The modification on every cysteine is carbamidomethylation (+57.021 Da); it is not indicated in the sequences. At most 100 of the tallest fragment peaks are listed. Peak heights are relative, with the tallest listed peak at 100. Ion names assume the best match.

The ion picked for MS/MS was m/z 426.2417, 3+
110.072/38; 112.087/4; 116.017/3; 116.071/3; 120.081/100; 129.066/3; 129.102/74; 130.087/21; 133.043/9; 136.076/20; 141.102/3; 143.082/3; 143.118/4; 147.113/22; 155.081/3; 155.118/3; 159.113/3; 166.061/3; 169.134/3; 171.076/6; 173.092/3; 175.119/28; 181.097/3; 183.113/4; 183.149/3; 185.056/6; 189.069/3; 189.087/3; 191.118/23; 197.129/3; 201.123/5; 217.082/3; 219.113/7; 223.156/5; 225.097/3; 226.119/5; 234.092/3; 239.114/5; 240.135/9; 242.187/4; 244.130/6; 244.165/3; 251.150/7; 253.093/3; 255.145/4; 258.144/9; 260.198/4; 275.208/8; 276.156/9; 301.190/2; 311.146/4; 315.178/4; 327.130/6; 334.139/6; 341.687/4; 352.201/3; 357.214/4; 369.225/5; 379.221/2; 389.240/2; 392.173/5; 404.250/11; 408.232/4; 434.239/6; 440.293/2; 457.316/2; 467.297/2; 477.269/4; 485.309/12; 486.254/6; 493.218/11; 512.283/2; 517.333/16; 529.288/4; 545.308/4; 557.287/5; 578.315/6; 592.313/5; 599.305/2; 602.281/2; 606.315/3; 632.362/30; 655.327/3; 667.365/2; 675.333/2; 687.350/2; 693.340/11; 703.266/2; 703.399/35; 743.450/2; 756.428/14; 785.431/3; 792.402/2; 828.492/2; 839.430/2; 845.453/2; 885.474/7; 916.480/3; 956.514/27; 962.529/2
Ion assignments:
ion	m/z
y1-H2O	129.102
y1-NH3	130.087
y1	147.113
y2	275.208
a5	457.316
b5-H2O	467.297
y4	477.269
b5	485.309
b11-NH3(2+)	557.287
y5	578.315
y6-H2O	675.333
y6	693.340
y7	792.402
Best hit: KSVGIVDTSDKK
Confidence: strong
Calculated monoisotopic mass: 1275.7034 Da
Intensity explained: 21%
Backbone bonds with an ion: 6 of 11
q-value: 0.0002
Protein: Large ribosomal subunit protein eL28 (552774, A0A7M7ILV3)
Location: 49-60
Order not fixed by the main ion series: K1-I5, S9-D10

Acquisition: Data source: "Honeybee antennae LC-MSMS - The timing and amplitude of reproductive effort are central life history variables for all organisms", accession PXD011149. Biological source: Apis mellifera. The peptides result from digestion with trypsin. Mass spectrometer used: Q Exactive.